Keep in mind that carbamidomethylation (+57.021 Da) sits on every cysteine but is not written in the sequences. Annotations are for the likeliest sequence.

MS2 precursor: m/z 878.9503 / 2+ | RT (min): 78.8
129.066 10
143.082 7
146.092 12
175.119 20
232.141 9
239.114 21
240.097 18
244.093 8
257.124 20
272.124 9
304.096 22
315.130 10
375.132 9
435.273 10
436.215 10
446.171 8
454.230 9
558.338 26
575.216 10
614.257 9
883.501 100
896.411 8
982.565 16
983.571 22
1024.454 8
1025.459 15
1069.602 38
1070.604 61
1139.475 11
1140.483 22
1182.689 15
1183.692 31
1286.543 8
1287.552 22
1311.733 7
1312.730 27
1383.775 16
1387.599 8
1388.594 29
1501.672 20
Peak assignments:
| m/z | ion |
|---|---|
| 175.119 | y1 |
| 232.141 | y2 |
| 244.093 | int. GDA |
| 272.124 | int. AAE |
| 304.096 | b3 |
| 315.130 | int. GDAA |
| 375.132 | b4 |
| 446.171 | b5 |
| 558.338 | y5 |
| 575.216 | b6 |
| 883.501 | y8 |
| 982.565 | y9 |
| 1069.602 | y10 |
| 1182.689 | y11 |
| 1311.733 | y12 |
Match: MGDAAELSVPLDVQVGR
Estimated confidence: 99%
Modifications: none
Elemental formula: C74H125N21O26S
Error: +2.0 ppm
Backbone bonds with an ion: 10 of 16

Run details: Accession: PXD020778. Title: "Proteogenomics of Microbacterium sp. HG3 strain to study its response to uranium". This one is from Microbacterium sp. Experimental condition: strain: HG3. Digestion of the proteins employed trypsin. These spectra were measured on Q Exactive HF.